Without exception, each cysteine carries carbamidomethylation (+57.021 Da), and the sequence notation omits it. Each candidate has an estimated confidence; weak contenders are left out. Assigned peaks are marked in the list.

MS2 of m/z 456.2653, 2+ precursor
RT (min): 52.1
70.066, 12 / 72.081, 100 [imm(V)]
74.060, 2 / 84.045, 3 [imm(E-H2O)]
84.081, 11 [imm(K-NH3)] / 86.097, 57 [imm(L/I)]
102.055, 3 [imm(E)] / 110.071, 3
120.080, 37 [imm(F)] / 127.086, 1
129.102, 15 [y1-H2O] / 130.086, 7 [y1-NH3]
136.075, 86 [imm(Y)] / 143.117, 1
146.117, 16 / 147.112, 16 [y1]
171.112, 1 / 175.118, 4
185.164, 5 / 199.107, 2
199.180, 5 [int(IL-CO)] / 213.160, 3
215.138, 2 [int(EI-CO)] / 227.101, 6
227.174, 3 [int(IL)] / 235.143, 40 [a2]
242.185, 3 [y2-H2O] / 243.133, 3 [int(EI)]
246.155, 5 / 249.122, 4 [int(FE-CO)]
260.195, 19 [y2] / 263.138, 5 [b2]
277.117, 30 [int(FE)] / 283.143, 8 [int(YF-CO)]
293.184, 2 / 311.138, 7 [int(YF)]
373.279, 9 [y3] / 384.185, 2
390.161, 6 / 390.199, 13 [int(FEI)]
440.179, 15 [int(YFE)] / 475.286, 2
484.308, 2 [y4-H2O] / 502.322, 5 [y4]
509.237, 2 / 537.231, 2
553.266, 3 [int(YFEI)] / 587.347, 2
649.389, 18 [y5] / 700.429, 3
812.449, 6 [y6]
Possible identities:
1. VYFEILK	99%
Modified residues: none; Chemical formula: C46H70N8O11; Calculated monoisotopic mass: 910.5164 Da; Explained intensity: 87%; Cleavages seen: 6 of 6; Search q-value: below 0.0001; Protein: C2 domain-containing protein (PHATRDRAFT_49389, B7GAF5); Species: Phaeodactylum tricornutum; Neutral mass: 910.516 Da; Order not shown by the fragments: none

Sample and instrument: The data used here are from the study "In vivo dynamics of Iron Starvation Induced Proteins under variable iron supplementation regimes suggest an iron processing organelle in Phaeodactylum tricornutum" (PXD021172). Organism: Phaeodactylum tricornutum. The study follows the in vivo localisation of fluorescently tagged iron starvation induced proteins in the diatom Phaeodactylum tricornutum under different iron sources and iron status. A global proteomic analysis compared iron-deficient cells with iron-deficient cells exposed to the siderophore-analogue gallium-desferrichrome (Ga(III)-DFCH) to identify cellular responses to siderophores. Conditions of this sample: material: cells. The proteins were cleaved with trypsin. The mass spectrometer used for acquisition was Q Exactive Plus.